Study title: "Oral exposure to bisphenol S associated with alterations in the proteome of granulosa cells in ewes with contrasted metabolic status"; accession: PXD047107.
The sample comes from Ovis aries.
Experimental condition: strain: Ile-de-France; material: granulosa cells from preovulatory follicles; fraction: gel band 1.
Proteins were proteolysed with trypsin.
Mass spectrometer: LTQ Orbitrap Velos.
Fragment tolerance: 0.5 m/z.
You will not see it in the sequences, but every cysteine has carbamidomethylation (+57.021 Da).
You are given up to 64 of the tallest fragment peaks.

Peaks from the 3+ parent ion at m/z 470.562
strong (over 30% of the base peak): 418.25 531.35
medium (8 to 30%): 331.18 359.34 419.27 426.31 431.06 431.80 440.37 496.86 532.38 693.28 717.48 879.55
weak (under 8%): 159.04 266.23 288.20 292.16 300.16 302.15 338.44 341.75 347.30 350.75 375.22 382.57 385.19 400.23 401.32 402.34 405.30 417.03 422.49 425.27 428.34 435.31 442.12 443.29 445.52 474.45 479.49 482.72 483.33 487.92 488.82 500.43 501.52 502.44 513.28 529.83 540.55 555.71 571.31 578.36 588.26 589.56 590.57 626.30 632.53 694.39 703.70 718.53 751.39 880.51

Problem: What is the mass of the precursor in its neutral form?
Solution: The m/z less the proton mass (1.00728), all multiplied by 3, is 1408.664 Da.

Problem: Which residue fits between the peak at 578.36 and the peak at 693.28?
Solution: Spacing 114.92 -> aspartate (D), residue mass 115.03.

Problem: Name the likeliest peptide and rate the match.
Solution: YKGNDDWISPSK, probability 0.99

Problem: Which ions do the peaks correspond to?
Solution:
159.04 → Imm-W
292.16 → b2+
331.18 → y3+
347.30 → b6++
359.34 → y6++
400.23 → y4-H2O+
418.25 → y4+
419.27 → y4+ isotope
440.37 → b7++
496.86 → b8++
513.28 → y5-H2O+
531.35 → y5+
532.38 → y5+ isotope
578.36 → b5+
693.28 → b6+
694.39 → b6+ isotope
717.48 → y6+
718.53 → y6+ isotope
879.55 → b7+
880.51 → b7+ isotope